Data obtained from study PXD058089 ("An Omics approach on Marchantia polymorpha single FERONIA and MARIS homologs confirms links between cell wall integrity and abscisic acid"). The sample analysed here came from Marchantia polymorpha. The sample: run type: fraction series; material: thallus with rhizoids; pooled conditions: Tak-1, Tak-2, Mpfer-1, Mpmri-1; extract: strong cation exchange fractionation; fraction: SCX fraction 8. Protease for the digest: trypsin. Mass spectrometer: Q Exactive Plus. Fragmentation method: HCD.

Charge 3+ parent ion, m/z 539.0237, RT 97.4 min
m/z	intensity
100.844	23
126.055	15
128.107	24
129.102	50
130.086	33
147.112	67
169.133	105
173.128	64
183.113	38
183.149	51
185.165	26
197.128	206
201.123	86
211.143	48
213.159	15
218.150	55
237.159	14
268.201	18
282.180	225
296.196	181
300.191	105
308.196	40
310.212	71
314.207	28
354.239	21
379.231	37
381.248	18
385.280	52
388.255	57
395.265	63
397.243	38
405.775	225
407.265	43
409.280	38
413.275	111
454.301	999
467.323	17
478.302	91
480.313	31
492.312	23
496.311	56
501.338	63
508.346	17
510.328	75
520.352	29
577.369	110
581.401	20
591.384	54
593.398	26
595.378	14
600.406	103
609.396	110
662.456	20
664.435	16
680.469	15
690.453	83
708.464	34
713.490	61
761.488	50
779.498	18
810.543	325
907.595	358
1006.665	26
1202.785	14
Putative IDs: {"VTVLPVVPPIVLGIAK": "99%"}
Elemental formula: C79H139N17O18; Calculated monoisotopic mass: 1614.0484 Da; Precursor error: +0.5 ppm; Bond coverage: 13 of 15; From protein: 4-coumarate--CoA ligase (AXG93_1953s1040, A0A176VST6); Residues: 288-303; Taxon: Marchantia polymorpha
Interpreted peaks: [(129.102, "y1-H2O"), (130.086, "y1-NH3"), (147.112, "y1"), (169.133, "internal-PV-CO"), (173.128, "a2"), (183.113, "b2-H2O"), (183.149, "internal-LP-CO"), (185.165, "internal-VL-CO"), (197.128, "internal-PV"), (201.123, "b2"), (211.143, "internal-LP"), (213.159, "internal-VL"), (218.150, "y2"), (282.180, "b3-H2O"), (296.196, "internal-PVV"), (300.191, "b3"), (308.196, "internal-PPI"), (310.212, "internal-VLP"), (314.207, "y3-NH3"), (385.280, "a4"), (388.255, "y4"), (395.265, "b4-H2O"), (405.775, "y8++"), (407.265, "internal-VPPI"), (409.280, "internal-VLPV"), (413.275, "b4"), (454.301, "y9++"), (480.313, "internal-PIVLG"), (492.312, "b5-H2O"), (501.338, "y5"), (510.328, "b5"), (520.352, "internal-PPIVL"), (577.369, "internal-PPIVLG"), (581.401, "a6"), (591.384, "b6-H2O"), (593.398, "internal-PIVLGI"), (600.406, "y6"), (609.396, "b6"), (680.469, "a7"), (690.453, "b7-H2O"), (708.464, "b7"), (713.490, "y7"), (810.543, "y8"), (907.595, "y9"), (1006.665, "y10"), (1202.785, "y12")]